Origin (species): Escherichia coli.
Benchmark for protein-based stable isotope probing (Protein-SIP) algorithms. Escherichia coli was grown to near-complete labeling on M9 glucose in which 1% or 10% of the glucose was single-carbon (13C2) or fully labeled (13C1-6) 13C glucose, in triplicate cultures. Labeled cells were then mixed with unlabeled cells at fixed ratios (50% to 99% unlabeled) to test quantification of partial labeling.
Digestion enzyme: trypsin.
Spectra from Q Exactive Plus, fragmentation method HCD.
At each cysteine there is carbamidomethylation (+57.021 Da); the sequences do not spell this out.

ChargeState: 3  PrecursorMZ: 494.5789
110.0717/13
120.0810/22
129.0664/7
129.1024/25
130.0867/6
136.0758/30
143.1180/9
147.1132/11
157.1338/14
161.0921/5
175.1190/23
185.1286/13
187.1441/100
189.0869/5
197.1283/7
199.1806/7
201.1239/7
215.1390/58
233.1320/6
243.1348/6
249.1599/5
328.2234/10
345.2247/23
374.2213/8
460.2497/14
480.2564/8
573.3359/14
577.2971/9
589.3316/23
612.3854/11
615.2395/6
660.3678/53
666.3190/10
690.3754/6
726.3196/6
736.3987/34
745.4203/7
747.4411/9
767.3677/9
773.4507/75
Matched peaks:
* 175.1190 = y1
* 345.2247 = y3
* 460.2497 = y4
* 573.3359 = y5
* 736.3987 = y6
* 129.0664 = b2
* 615.2395 = b7-H2O
* 136.0758 = immonium Y
Suggested sequence: GADTSNSIYIDGIR
Certainty: probable, 90%
Next best: nothing close
Modifications: none; Chemical formula: C62H100N18O24; Calculated mass: 1480.7158 Da; Explained intensity: 21%; Backbone bonds with an ion: 6 of 13; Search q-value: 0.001; Organism: Escherichia coli; Neutral mass: 1480.715 Da
Another precursor seems to contribute: TLLAETLAR (2+), giving b2 215.1390, b3 328.2234, y5 589.3316, y6 660.3678, y7 773.4507